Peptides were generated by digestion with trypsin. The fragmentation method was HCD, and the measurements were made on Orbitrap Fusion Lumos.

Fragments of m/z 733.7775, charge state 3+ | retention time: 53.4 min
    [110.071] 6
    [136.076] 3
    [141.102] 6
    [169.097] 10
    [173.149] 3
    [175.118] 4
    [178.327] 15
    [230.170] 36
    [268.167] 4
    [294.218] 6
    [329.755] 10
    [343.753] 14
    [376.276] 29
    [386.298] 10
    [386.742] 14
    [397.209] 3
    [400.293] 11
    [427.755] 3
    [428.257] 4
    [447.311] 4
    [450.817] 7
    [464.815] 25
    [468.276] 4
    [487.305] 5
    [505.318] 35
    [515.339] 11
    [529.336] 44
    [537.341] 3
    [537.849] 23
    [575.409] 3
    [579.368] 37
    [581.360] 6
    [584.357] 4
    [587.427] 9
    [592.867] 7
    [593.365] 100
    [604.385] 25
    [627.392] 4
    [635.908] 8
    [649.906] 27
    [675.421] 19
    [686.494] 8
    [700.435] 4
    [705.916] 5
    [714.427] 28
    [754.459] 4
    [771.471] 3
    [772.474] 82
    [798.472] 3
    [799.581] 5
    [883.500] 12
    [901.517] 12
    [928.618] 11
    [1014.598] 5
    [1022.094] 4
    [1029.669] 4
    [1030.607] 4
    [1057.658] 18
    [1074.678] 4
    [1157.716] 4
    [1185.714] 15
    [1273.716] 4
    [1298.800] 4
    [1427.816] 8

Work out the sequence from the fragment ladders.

The precursor m/z of 733.7775 at charge 3+ translates to a neutral mass of 2198.311 Da.

Reading from the C-terminal end, the y series starts at water plus a proton (19.018):
y1 376.276: +357.258 = K(+229.16)
y2 505.318: +129.042 = E
y3 604.385: +99.067 = V
y4 675.421: +71.036 = A
y5 772.474: +97.053 = P
y6 901.517: +129.043 = E
y7 1014.598: +113.081 = L/I
From the final y ion to the full peptide (MH+): 1184.72 = residues not identified by this step

For the b series, read from the N-terminus and start from a proton (1.007):
b1 587.427: +586.420 = K(+229.16) with the terminal +229.16
b2 686.494: +99.067 = V
b3 799.581: +113.087 = L/I
b4 928.618: +129.037 = E
b5 1057.658: +129.040 = E
b6 1185.714: +128.056 = Q
b7 1298.800: +113.086 = L/I

The peptide assignment is [+229.1629]-K[+229.1629]VIEEQLEPAVEK[+229.1629], for which the calculated mass is 2198.313 Da. These steps cannot tell L from I.

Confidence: 0.99
Matched peaks: PA-CO internal (141.102), PA internal (169.097), whole tag (230.170), PAV internal (268.167), b1(2+) (294.218), b2(2+) (343.753), y1 (376.276), y5(2+) (386.742), EPAV internal (397.209), b3(2+) (400.293), b4(2+) (464.815), y2-H2O (487.305), y2 (505.318), b5(2+) (529.336), b6-H2O(2+) (584.357), b1 (587.427), b6(2+) (593.365), y3 (604.385), b7(2+) (649.906), y4 (675.421), b2 (686.494), b8-NH3(2+) (705.916), b8(2+) (714.427), y5-H2O (754.459), y5 (772.474), b10(2+) (798.472), b3 (799.581), y6-H2O (883.500), y6 (901.517), b4 (928.618), y7 (1014.598), a5 (1029.669), b5 (1057.658), b6 (1185.714), b7 (1298.800)